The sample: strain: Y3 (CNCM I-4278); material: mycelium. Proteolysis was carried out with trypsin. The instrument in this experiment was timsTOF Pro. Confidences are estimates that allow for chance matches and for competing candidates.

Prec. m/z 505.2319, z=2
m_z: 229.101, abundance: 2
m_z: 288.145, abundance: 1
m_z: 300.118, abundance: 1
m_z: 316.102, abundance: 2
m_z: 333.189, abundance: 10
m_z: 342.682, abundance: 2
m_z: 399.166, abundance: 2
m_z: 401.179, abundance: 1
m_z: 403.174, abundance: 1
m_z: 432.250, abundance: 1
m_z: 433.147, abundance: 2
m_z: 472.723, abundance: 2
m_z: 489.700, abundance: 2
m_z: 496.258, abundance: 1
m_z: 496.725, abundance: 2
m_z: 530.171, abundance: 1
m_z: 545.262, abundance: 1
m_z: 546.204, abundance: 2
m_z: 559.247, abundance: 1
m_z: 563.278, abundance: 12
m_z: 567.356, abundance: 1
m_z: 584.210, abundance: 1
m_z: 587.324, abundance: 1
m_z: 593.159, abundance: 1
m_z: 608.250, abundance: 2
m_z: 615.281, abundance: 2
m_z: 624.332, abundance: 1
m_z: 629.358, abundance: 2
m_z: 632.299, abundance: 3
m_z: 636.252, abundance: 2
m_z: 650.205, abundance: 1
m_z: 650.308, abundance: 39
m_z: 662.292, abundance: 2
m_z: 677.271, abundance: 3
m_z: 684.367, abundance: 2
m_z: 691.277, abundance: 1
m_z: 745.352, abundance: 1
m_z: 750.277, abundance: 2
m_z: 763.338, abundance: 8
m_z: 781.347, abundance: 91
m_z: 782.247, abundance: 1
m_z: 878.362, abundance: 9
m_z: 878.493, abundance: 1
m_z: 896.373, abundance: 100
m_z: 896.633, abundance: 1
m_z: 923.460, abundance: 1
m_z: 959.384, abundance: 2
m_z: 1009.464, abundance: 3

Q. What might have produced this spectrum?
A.
1) LDMSTEWK [0.99]

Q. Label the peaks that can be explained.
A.
- 333.189: y2
- 545.262: y4-H2O
- 563.278: y4
- 632.299: y5-H2O
- 650.308: y5
- 677.271: b6
- 763.338: y6-H2O
- 781.347: y6
- 878.362: y7-H2O
- 896.373: y7

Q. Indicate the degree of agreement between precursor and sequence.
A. -9.3 ppm, based on a calculated m/z of 505.2366.

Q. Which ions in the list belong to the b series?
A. b6.

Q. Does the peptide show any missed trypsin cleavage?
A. None.